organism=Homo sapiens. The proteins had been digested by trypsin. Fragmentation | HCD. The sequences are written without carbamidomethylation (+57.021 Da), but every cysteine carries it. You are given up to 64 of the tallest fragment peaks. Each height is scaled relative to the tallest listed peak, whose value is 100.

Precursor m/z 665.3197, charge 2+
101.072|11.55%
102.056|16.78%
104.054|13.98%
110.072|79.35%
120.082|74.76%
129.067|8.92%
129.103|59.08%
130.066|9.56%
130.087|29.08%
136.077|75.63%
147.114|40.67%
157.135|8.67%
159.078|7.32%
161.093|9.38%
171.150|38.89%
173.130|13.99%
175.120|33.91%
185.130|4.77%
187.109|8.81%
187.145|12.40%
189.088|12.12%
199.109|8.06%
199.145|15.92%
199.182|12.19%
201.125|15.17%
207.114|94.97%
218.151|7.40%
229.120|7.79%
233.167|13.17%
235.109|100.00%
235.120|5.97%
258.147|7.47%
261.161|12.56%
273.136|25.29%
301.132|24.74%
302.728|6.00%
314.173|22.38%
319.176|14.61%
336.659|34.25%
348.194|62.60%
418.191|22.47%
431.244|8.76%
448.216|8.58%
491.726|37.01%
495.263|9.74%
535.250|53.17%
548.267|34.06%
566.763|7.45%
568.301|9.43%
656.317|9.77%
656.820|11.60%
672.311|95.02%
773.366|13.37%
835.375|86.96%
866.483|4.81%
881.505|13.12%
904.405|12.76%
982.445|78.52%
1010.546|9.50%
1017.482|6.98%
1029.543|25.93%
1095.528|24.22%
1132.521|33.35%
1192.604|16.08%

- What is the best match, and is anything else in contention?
  SFLFYHSQ(deam)SGR 99%

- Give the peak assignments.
  110.072  Imm-H
120.082  Imm-F
136.077  Imm-Y
175.120  y1
207.114  a2
233.167  int. FL-CO
235.109  b2
261.161  int. FL
273.136  int. YH-CO
301.132  int. YH
319.176  y3
336.659  y6++
348.194  b3
418.191  y7++
448.216  y4
491.726  y8++
495.263  b4
535.250  y5
548.267  y9++
656.317  p-H2O++
656.820  p-H2O++ isotope
672.311  y6
835.375  y7
982.445  y8
1095.528  y9
Apparently also in the isolation window: TSMESLIHHFK [z=2] - y1 147.114, b2 189.088, y3 431.244, y4 568.301, y7 881.505, y8 1010.546